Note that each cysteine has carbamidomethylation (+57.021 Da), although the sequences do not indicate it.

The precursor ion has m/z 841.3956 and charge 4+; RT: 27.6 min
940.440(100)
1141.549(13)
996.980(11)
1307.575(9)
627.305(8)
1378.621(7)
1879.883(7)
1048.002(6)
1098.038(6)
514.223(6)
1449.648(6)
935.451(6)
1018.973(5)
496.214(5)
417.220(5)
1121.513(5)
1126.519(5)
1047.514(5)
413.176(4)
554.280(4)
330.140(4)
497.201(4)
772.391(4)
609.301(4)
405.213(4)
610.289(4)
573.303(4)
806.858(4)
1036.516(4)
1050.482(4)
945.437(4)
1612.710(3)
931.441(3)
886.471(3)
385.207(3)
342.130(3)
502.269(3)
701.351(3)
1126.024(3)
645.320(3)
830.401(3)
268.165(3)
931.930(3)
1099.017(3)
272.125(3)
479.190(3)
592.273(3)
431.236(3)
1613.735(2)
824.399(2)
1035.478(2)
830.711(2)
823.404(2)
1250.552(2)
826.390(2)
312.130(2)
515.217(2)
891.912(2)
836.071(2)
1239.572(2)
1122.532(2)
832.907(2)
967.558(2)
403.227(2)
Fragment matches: 1307.575 = y12-NH3; 1018.973 = y19++; 1126.519 = y21++ 13C; 1126.024 = y21++; 1035.478 = y9; 826.390 = y23+++
Interpretation: LALQSAGMNPEDVGYINAHGTSTPFNDANETK
Posterior probability: 0.60
Another precursor seems to contribute: NQSTTIPGLYAAGEADYAFHGANR (3+, m/z 842.06): 330.140 = b3; 417.220 = y4; 554.280 = y5; 645.320 = b6; 701.351 = y6; 772.391 = y7; 935.451 = y8; 1050.482 = y9; 1121.513 = y10; 1250.552 = y11; 1378.621 = y13; 1449.648 = y14; 1612.710 = y15; 1879.883 = y18

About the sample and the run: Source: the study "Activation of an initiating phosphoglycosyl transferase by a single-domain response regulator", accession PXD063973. The sample is from Myxococcus xanthus DK 1622. Conditions of this sample: strain: DK1622 background; material: cells. The sample was digested using trypsin. Acquisition: HCD on Orbitrap Exploris 480.